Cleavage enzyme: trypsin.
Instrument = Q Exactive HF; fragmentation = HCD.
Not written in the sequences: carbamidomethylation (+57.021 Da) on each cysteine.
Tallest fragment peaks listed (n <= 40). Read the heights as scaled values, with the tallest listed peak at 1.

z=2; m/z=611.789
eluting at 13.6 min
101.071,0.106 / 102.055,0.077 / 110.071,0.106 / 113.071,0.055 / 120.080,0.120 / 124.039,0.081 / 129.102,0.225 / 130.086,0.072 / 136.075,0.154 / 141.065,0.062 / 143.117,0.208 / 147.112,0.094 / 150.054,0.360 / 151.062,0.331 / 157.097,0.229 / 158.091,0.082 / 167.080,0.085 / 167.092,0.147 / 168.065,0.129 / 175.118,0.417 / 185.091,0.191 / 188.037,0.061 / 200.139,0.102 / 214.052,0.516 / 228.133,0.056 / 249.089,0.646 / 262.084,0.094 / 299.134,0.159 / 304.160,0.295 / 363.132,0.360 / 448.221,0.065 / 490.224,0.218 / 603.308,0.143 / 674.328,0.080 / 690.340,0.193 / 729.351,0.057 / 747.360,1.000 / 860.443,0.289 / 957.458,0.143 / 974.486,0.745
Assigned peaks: 102.055 = Imm-E; 158.091 = y1-NH3+; 175.118 = y1+; 185.091 = b2-CH4SO+; 200.139 = int(NL-CO); 228.133 = int(NL); 249.089 = b2+; 262.084 = int(M[Oxidation]N); 299.134 = b3-CH4SO+; 304.160 = y2+; 363.132 = b3+; 490.224 = y4+; 603.308 = y5+; 690.340 = y6+; 729.351 = y7-H2O+; 747.360 = y7+; 860.443 = y8+; 957.458 = y9-NH3+; 974.486 = y9+
Likeliest peptide: TM[Oxidation]NLGSLGEER
Confidence: firm
Close rivals: none in contention
Elemental formula: C48H83N15O20S
Intensity explained: 62%
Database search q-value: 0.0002
Measured neutral mass: 1221.563 Da